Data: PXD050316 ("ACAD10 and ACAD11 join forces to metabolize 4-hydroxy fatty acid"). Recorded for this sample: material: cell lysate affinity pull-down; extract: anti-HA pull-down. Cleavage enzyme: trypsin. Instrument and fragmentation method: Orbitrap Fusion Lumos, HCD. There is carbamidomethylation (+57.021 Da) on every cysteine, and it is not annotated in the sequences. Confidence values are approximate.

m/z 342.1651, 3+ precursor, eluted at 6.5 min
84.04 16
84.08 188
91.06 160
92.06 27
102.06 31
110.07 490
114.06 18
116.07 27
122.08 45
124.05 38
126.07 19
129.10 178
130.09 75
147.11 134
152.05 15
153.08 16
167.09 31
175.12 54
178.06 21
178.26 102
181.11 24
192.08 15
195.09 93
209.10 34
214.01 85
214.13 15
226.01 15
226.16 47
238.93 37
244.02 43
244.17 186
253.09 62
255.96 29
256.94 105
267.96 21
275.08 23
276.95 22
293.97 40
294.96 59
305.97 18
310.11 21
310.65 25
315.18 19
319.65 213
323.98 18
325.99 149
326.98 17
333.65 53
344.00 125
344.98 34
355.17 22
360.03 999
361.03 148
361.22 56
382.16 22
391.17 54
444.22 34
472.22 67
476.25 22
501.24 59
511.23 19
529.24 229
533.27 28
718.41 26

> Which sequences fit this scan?
RGEEGHDPK (secure)

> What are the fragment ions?
immonium E-H2O (84.04), immonium K-NH3 (84.08), immonium E (102.06), immonium H (110.07), y1-H2O (129.10), y1-NH3 (130.09), y1 (147.11), b2 (214.13), y2-H2O (226.16), y2 (244.17), internal-GHD (310.11), a3 (315.18), b6++ (333.65), b7-H2O++ (382.16), b7++ (391.17), a4 (444.22), b4 (472.22), a5 (501.24), b5-H2O (511.23), b5 (529.24)

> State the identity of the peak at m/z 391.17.
What appears at m/z 391.17 is b7++, namely the first 7 residues (RGEEGHD), charge 2+.

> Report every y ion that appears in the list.
y1 and y2.

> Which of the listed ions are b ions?
b2, b4, b5, b6 and b7.

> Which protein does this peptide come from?
Heterogeneous nuclear ribonucleoprotein A3 (HNRNPA3, P51991), residues 21 to 29.